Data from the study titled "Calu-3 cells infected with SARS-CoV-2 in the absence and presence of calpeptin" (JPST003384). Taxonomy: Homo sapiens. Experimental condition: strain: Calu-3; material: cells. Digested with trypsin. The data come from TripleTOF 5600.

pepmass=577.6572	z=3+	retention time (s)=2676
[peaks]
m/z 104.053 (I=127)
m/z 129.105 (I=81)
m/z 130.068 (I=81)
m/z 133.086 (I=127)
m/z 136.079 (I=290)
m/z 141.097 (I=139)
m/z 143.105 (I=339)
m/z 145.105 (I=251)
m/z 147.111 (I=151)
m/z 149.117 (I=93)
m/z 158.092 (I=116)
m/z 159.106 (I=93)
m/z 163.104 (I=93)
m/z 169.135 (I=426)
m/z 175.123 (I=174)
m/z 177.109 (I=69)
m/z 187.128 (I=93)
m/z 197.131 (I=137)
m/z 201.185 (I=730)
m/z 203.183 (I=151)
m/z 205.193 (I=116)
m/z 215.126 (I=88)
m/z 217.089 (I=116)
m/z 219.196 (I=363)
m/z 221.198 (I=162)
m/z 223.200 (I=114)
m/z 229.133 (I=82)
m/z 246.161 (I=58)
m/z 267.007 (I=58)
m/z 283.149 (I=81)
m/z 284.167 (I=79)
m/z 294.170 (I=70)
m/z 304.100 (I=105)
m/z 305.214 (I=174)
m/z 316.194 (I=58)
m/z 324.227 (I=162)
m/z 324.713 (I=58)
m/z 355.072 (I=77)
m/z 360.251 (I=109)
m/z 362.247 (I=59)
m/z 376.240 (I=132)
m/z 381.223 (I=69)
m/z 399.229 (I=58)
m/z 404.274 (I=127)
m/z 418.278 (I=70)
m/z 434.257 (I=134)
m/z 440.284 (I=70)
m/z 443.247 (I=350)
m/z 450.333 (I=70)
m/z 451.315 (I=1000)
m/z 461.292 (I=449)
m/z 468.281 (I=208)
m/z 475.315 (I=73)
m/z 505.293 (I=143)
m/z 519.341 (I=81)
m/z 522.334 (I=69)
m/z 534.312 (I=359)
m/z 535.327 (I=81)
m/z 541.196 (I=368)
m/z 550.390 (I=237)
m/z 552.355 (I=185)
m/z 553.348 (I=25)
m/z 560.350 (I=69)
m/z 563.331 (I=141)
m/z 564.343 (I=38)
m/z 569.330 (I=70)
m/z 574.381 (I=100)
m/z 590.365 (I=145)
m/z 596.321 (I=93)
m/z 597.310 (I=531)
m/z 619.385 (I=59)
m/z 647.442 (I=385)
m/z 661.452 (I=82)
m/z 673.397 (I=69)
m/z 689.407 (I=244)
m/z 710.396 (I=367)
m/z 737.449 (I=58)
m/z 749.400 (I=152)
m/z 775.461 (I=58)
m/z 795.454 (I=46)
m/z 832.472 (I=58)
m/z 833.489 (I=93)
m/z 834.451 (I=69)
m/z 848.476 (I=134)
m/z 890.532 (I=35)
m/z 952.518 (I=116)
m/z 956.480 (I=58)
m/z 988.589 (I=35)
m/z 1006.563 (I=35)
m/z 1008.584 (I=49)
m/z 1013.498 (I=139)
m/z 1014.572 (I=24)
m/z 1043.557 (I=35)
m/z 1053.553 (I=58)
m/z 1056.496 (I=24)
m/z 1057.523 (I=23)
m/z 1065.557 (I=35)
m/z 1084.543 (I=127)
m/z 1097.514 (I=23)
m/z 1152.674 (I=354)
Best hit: [iTRAQ8plex]-YEIMDGAPVK[iTRAQ8plex]
Chance of being right: 99%
Chemical formula: C64[13C]14H127N17[15N]2O22S | Calculated monoisotopic mass: 1729.9534 Da | Mass error: -2.1 ppm | Share of listed intensity explained: 28% | Cleavages seen: 9 of 9 | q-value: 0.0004 | Protein: Vacuolar protein sorting-associated protein 26A (VPS26A, O75436) | Organism: Homo sapiens | Measured neutral mass: 1729.950 Da | Order taken from the database: none
Matched peaks:
y1	451.315
b2	597.310
y3	647.442
b3	710.396
Y immonium	136.079
y2	550.390
b1	468.281
tag ion	305.214
y3++	324.227
b6	1013.498
M immonium	104.053
b7	1084.543
internal MDG	304.100
a2	569.330
a1	440.284
b5	956.480
y6	890.532